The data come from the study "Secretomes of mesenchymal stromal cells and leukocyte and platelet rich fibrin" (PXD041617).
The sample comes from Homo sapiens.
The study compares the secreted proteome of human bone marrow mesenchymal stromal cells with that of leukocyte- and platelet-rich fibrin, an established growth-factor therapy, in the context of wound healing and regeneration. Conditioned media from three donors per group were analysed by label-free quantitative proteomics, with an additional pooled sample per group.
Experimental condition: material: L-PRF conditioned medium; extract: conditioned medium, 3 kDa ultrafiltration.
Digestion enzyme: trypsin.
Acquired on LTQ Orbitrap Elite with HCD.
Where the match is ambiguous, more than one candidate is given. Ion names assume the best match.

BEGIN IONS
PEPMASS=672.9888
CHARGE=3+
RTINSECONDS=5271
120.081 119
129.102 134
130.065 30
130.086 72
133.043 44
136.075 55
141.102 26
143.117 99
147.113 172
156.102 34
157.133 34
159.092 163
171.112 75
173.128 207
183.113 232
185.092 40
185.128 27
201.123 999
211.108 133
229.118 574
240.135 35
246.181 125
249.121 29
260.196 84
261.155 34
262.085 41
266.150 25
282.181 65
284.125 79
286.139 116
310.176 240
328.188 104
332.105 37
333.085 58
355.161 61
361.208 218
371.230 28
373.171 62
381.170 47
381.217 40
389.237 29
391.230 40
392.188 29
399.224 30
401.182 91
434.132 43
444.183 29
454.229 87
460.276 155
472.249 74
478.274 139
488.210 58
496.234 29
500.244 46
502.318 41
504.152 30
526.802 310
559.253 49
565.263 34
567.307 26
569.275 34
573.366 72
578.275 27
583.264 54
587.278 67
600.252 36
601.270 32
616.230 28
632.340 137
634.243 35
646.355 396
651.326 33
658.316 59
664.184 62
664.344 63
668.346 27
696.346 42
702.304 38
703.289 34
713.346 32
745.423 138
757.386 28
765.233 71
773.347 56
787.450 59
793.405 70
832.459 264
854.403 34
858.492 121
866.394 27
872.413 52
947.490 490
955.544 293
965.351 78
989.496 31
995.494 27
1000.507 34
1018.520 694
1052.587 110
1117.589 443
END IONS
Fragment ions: 147.113 [y1 +K], 260.196 [y2 +L], 389.237 [y3 +E], 502.318 [y4 +I], 573.366 [y5 +A], 787.450 [y7 +DV], 858.492 [y8 +A], 955.544 [y9 +P], 478.274 [y9^2], 1052.587 [y10 +P], 526.802 [y10^2], 201.123 [b2 +SL], 634.243 [b6], 965.351 [b9 +SED], 129.102 [y1-18], 130.086 [y1-17], 371.230 [y3-18], 183.113 [b2-18], 444.183 [b4-18], 616.230 [b6-18], 173.128 [a2], 266.150 [int PPA], 284.125 [int PAD], 286.139 [int ADV], 333.085 [int C(cam)GD], 399.224 [int DVAI], 434.132 [int TC(cam)GD], 454.229 [int PADVA], 133.043 [Imm-C(cam)]
Putative peptide: SLTC(cam)GDSEDPPADVAIELK
Match probability: 99%
Formula: C84H137N21O34S
Matched intensity: 35%
Bond coverage: 11 of 18
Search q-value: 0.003
Source protein: Galectin-related protein (LGALSL, Q3ZCW2)
Residues: 70-88
Taxon: Homo sapiens
Neutral mass: 2015.945 Da
Cleavage: one end was not made by the enzyme
Residues the ladder does not order: S1-L2, T3-D6, S7-D9, D13-V14